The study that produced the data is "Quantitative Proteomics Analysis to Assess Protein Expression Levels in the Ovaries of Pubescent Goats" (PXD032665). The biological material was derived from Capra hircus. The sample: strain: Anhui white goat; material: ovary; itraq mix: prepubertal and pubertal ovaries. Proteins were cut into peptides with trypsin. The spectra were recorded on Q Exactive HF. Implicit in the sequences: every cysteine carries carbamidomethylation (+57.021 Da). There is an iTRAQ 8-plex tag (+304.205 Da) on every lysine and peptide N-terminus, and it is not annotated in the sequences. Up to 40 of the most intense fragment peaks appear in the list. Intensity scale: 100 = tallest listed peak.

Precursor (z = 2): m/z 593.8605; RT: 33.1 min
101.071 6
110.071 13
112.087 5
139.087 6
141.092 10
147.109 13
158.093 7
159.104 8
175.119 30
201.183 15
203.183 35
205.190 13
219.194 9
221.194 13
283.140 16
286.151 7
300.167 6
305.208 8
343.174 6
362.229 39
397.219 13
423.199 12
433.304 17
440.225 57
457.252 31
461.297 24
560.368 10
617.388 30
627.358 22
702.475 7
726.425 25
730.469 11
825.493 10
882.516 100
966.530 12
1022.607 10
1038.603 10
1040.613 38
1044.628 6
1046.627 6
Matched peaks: 175.119 -> y1 +R; 457.252 -> y4 +PGQ; 627.358 -> y6 +GL; 726.425 -> y7 +V; 825.493 -> y8 +V; 362.229 -> b1 +G; 461.297 -> b2 +V; 560.368 -> b3 +V; 617.388 -> b4 +G; 730.469 -> b5 +L; 158.093 -> y1-17; 286.151 -> y2-17; 343.174 -> y3-17; 440.225 -> y4-17; 433.304 -> a2; 702.475 -> a5; 283.140 -> int. PGQ; 101.071 -> imm Q; 112.087 -> imm R-17
Likeliest peptide: GVVGLPGQR
Confidence in the match: 99%
PTMs: only the fixed ones | Monoisotopic mass: 1185.7137 Da | Mass error: -6.1 ppm | Bond coverage: 6 of 8 | Observed mass: 1185.706 Da | Residues whose order the peaks leave open: P6-Q8